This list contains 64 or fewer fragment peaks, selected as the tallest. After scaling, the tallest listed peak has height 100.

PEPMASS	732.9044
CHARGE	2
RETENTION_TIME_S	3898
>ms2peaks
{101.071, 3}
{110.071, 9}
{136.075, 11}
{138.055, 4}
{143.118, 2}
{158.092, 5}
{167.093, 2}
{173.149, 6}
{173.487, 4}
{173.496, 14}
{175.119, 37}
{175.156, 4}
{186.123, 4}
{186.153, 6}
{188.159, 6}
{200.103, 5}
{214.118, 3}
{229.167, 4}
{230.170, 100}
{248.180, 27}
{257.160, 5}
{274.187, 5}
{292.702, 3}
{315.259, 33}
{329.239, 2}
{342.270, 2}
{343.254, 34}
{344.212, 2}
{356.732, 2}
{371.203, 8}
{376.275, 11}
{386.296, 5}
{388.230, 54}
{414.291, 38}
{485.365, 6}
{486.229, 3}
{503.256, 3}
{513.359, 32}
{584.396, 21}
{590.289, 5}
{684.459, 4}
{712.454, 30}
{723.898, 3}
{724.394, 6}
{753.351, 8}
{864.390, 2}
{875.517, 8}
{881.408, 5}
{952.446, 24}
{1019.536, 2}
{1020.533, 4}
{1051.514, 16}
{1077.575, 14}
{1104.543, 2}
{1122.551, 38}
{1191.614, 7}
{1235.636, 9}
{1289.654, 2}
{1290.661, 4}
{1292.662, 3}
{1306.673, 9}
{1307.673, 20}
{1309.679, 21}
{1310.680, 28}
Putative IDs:
1) [+229.1629]-IAVAQYSDNVR, 0.99
Molecular formula: C61[13C]4H106N17[15N]O20
Calculated mass: 1463.7935 Da
Cleavages seen: 10 of 10
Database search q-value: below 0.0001
Peak annotations:
* 175.119 = y1
* 274.187 = y2
* 388.230 = y3
* 503.256 = y4
* 590.289 = y5
* 753.351 = y6
* 881.408 = y7
* 952.446 = y8
* 1051.514 = y9
* 1122.551 = y10
* 343.254 = b1
* 414.291 = b2
* 513.359 = b3
* 584.396 = b4
* 712.454 = b5
* 875.517 = b6
* 1077.575 = b8
* 1191.614 = b9
* 158.092 = y1-NH3
* 257.160 = y2-NH3
* 371.203 = y3-NH3
* 486.229 = y4-NH3
* 864.390 = y7-NH3
* 1104.543 = y10-H2O
* 315.259 = a1
* 386.296 = a2
* 485.365 = a3
* 684.459 = a5
* 723.898 = p-H2O^2
* 724.394 = p-NH3^2
* 186.123 = internal NV-CO
* 200.103 = internal AQ
* 214.118 = internal NV
* 101.071 = imm Q
* 136.075 = imm Y
* 230.170 = whole tag

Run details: organism=Sus scrofa domesticus. Proteolysis: trypsin. Data were collected with HCD fragmentation on Orbitrap Fusion.